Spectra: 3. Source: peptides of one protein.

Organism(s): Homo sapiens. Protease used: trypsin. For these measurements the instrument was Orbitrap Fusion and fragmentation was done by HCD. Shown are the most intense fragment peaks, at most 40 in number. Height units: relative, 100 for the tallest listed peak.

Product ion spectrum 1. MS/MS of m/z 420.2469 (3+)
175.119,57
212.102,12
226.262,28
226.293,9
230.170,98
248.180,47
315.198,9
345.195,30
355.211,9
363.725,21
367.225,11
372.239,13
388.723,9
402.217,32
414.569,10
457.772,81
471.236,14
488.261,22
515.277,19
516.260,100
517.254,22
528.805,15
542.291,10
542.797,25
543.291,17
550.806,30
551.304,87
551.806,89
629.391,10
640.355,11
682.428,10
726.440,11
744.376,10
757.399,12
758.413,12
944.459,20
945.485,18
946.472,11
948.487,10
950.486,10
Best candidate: [TMT6plex]-DGNPNK[TMT6plex]R
Match confidence: very likely
Labelled peaks: y1 (175.12), tag ion (230.17), y3-NH3(2+) (315.20), b1 (345.20), y4-NH3(2+) (363.73), y4(2+) (372.24), b2 (402.22), precursor-NH3(3+) (414.57), y6(2+) (457.77), a3 (488.26), b3 (516.26), y3-NH3 (629.39), y4-NH3 (726.44)

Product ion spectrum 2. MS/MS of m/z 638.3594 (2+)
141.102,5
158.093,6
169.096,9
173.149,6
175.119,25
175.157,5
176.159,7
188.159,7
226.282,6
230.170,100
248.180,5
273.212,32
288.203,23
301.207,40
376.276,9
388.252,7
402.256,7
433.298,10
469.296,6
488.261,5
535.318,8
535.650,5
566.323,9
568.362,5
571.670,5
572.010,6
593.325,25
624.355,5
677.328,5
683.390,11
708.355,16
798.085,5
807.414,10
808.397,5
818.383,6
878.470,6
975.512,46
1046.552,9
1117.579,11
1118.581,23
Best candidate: [TMT6plex]-APAVDC[Carbamidomethyl]GK[TMT6plex]
Match confidence: near certain
Labelled peaks: internal PA-CO (141.10), internal PA (169.10), tag ion (230.17), a1 (273.21), b1 (301.21), y1 (376.28), y2 (433.30), b3 (469.30), y7(2+) (488.26), b4 (568.36), y3 (593.33), b5 (683.39), y4 (708.36), y5 (807.41), y6 (878.47), y7 (975.51)

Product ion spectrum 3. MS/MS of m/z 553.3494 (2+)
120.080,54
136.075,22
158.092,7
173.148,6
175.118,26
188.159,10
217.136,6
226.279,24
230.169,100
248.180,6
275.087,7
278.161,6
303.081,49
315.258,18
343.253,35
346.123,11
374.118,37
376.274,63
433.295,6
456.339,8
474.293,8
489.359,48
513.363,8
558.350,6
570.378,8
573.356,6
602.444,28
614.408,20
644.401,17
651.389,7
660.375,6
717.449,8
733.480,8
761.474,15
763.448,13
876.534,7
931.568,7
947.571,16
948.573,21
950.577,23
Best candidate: [TMT6plex]-ILGTFLGR
Match confidence: near certain
Labelled peaks: imm(F) (120.08), y1-NH3 (158.09), y1 (175.12), tag ion (230.17), a1 (315.26), b1 (343.25), b2 (456.34), b3 (513.36), b4 (614.41), a5 (733.48), b5 (761.47), y7 (763.45), b7 (931.57)

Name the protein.
Ankyrin repeat and IBR domain-containing protein 1 (ANKIB1, Q9P2G1).

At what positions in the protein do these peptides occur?
ILGTFLGR (61-68), DGNPNKR (69-75), APAVDCGK (453-460).

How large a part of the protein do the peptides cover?
Residue count: 23 covered of 1089 total (2%).